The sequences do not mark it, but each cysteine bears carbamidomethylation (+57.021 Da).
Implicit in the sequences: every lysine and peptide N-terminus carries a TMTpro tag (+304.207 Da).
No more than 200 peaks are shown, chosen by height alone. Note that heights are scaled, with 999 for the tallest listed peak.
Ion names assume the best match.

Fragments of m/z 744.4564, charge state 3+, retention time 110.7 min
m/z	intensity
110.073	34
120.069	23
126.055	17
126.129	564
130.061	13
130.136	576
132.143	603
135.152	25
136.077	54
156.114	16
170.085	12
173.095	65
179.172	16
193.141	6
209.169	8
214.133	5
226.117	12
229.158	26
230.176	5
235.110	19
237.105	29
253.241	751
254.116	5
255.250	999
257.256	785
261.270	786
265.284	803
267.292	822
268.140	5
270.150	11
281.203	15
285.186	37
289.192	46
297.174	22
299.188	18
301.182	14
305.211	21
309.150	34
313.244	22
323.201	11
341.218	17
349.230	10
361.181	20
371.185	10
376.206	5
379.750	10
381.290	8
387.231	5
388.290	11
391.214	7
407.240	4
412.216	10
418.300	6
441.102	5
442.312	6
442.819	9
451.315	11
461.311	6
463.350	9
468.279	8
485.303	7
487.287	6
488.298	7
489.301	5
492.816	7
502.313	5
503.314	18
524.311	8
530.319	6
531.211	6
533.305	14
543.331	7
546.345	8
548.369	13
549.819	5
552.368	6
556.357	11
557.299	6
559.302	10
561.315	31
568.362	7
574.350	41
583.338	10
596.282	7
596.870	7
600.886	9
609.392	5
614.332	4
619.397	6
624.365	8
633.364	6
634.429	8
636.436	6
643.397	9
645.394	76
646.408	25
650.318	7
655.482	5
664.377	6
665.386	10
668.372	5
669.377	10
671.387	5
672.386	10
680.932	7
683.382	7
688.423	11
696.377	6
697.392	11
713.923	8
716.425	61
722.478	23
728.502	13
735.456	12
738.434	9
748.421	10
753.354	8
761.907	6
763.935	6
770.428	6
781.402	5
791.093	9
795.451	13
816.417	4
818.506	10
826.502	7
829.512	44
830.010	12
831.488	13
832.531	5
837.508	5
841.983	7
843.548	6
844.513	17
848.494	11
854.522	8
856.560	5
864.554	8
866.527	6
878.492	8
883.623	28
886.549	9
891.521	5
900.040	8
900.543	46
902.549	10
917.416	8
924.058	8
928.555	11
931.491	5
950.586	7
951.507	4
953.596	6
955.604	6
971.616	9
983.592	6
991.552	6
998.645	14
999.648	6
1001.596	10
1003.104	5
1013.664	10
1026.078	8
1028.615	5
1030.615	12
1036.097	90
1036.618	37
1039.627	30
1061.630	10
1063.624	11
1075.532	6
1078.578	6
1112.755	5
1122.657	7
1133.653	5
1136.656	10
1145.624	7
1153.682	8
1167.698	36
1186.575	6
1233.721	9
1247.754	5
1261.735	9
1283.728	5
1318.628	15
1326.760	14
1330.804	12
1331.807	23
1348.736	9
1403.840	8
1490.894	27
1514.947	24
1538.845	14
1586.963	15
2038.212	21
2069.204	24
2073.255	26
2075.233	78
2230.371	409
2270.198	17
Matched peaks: 132.143 tag reporter | 130.136 tag reporter | 126.129 tag reporter | 645.394 b4+ | 716.425 b5+ | 136.077 Imm-Y | 900.543 b7+ | 829.512 b6+ | 574.350 b3+ | 883.623 y2+ | 135.152 tag reporter | 1331.807 y6+ | 305.211 tag ion | 503.314 b2+ | 1586.963 y9+ | 998.645 y3+ | 1063.624 b8+ | 451.315 y1+ | 1348.736 b11+ | 1233.721 b10+ | 546.345 a3+ | 485.303 b2-H2O+ | 442.312 y2++ | 999.648 y3+ iso1
Likeliest peptide: PTAAAIAYGLDKK (good)
Modified residues: only the fixed ones | Chemical formula: C84[13C]21H174N18[15N]6O27 | Theoretical neutral mass: 2230.3507 Da | Mass error: -1.5 ppm | Intensity explained: 23% | Backbone bonds with an ion: 10 of 12

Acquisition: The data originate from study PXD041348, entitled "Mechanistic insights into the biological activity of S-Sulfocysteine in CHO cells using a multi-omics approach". Sample organism: Cricetulus griseus. Experimental condition: run type: fraction series; strain: CHO-K1 GS; material: cells; extract: tryptic peptides, high pH reversed-phase fraction; fraction: fraction 4. Enzyme: trypsin. The measurements were made on timsTOF Pro.